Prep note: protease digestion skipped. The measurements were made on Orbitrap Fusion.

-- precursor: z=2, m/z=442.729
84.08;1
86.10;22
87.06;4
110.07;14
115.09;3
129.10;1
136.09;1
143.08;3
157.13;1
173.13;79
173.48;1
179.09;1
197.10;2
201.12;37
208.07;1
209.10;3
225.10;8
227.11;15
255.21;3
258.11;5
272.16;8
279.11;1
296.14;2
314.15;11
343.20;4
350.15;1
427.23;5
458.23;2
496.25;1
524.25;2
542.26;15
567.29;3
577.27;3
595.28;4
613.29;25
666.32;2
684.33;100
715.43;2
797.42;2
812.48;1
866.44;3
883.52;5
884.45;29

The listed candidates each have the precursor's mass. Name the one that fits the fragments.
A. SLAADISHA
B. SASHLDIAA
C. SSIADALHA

Candidate A, SLAADISHA.

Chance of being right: 0.99
Fragment annotation: 86.10 L/I immonium; 110.07 H immonium; 115.09 int. AA-28; 143.08 int. AA; 173.13 a2; 197.10 int. SH-28; 201.12 b2; 209.10 y2-18; 225.10 int. SH; 227.11 y2; 258.11 int. AAD; 272.16 b3; 296.14 y3-18; 314.15 y3; 343.20 b4; 427.23 y4; 458.23 b5; 524.25 y5-18; 542.26 y5; 595.28 y6-18; 613.29 y6; 666.32 y7-18; 684.33 y7; 797.42 y8; 884.45 precursor